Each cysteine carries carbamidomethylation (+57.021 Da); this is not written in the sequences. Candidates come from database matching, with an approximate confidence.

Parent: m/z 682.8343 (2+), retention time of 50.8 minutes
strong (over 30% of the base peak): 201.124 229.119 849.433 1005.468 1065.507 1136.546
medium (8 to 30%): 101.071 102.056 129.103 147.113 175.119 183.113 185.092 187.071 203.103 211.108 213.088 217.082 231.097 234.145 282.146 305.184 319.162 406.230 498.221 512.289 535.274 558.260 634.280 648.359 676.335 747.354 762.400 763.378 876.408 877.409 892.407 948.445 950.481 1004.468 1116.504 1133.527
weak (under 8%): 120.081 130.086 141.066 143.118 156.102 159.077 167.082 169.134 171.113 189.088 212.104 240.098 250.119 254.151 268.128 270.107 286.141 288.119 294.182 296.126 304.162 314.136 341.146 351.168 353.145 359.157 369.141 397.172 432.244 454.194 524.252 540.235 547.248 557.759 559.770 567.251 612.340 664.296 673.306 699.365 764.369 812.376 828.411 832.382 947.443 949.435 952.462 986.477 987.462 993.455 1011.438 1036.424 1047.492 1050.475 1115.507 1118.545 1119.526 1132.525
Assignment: EVADTSNLETASK - 90%
PTMs: none
Share of listed intensity explained: 56%
Cleavages seen: 11 of 12
Source protein: Probable ATP-dependent RNA helicase DDX52 (DDX52, Q5F3Y6)
Taxon: Gallus gallus
Order taken from the database: E1-V2
Labelled peaks: {"102.056": "a1", "129.103": "y1-H2O", "130.086": "y1-NH3", "141.066": "int(AS-H2O)", "143.118": "int(VA-CO)", "147.113": "y1", "159.077": "int(AS)", "171.113": "int(VA)", "187.071": "int(AD)", "189.088": "int(TS)", "201.124": "a2", "203.103": "int(ET-CO)", "211.108": "b2-H2O", "213.088": "int(ET-H2O)", "217.082": "int(DT)", "229.119": "b2", "231.097": "int(ET)", "234.145": "y2", "270.107": "int(ADT-H2O)", "282.146": "b3-H2O", "286.141": "int(VAD)", "288.119": "int(ADT)", "305.184": "y3", "397.172": "b4-H2O", "406.230": "y4", "498.221": "b5-H2O", "524.252": "y10-H2O++", "535.274": "y5", "559.770": "y11-H2O++", "648.359": "y6", "762.400": "y7", "812.376": "b8-H2O", "849.433": "y8", "950.481": "y9", "1047.492": "y10-H2O", "1065.507": "y10", "1118.545": "y11-H2O", "1119.526": "y11-NH3", "1136.546": "y11"}

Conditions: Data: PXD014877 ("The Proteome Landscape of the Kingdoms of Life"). A survey of the proteomes of about 100 taxonomically diverse organisms from all kingdoms of life (bacteria, archaea, protists, fungi, plants, animals), measured with one standardized workflow using a microstructured chromatography column. Eukaryotic digests were split into 8 high-pH reversed-phase fractions, while prokaryotes were measured as single runs. The data are used to compare proteome composition across species and to train peptide property prediction. Sample details: organism: Gallus gallus; fraction: high-pH fraction 7. Cleaved with trypsin. Instrument and fragmentation method: Q Exactive, HCD.